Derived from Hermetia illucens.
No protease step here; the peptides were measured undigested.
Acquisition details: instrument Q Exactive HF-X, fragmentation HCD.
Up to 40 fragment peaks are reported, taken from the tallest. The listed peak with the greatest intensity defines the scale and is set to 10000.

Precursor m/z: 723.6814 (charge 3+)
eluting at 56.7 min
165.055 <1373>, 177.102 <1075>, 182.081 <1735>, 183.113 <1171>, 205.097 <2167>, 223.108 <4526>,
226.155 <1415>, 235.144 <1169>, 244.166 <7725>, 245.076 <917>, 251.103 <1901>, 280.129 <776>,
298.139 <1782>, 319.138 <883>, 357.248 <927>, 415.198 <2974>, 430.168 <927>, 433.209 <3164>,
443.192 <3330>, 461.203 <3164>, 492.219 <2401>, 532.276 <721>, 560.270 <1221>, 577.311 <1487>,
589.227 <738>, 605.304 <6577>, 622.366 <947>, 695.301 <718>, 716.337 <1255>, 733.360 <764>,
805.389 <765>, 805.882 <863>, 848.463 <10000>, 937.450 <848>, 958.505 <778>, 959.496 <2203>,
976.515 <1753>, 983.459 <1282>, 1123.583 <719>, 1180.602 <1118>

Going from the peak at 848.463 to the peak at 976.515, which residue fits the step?
The residue matching the gap of 128.052 is glutamine (Q), residue mass 128.059.

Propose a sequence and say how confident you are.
{"[Gln->pyro-Glu]-QVSYVADENGFQPEGAHIPK": 0.99}

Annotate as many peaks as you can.
int GF-CO (177.10); a2 (183.11); int GF (205.10); int SY-CO (223.11); y2-H2O (226.16); y2 (244.17); int DE (245.08); int SY (251.10); b3-H2O (280.13); b3 (298.14); int NGF (319.14); y3 (357.25); a4 (433.21); b4-H2O (443.19); b4 (461.20); int PEGAH (492.22); a5 (532.28); b5 (560.27); int PEGAHI (605.30); y6 (622.37); y15 2+ (805.39); y8 (848.46); y9-H2O (958.51); y9-NH3 (959.50); y9 (976.52); y10 (1123.58); y11 (1180.60)

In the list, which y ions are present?
y2, y3, y6, y8, y9, y10, y11 and y15.